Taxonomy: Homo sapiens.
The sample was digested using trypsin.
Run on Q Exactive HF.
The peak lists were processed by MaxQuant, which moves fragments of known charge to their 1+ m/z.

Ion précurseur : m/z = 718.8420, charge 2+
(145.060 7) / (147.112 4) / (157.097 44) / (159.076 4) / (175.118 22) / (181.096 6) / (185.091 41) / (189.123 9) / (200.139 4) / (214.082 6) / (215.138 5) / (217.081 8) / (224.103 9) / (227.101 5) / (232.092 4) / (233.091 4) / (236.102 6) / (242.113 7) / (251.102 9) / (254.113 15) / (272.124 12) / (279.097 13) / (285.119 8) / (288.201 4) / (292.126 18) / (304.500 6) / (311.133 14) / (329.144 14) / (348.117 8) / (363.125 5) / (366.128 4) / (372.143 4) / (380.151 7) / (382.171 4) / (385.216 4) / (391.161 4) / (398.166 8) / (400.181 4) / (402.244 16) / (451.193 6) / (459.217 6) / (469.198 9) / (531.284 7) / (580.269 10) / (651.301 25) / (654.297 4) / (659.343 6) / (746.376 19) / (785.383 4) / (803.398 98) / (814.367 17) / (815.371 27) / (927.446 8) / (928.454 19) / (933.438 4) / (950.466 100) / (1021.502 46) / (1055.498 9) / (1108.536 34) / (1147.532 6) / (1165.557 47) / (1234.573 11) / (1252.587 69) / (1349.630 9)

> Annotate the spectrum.
y1 at 175.118 | y2 at 288.201 | y3 at 402.244 | y4 at 531.284 | y5 at 659.343 | y6 at 746.376 | y7 at 803.398 | y8 at 950.466 | y9 at 1021.502 | y10 at 1108.536 | y11 at 1165.557 | y12 at 1252.587 | y13 at 1349.630 | b2 at 185.091 | b3 at 272.124 | b4 at 329.144 | y3-17 at 385.216 | y7-18 at 785.383 | y8-17 at 933.438 | y12-18 at 1234.573 | b3-18 at 254.113 | b4-18 at 311.133 | b5-18 at 398.166 | b6-18 at 469.198 | a2 at 157.097 | int SG at 145.060 | int SA at 159.076 | int SGS-18 at 214.082 | int PSG-18 at 224.103 | int SGS at 232.092 | int PSG at 242.113 | int FGS at 292.126 | int PSGSA at 400.181

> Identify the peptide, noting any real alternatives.
SPSGSAFGSQENLR [99%]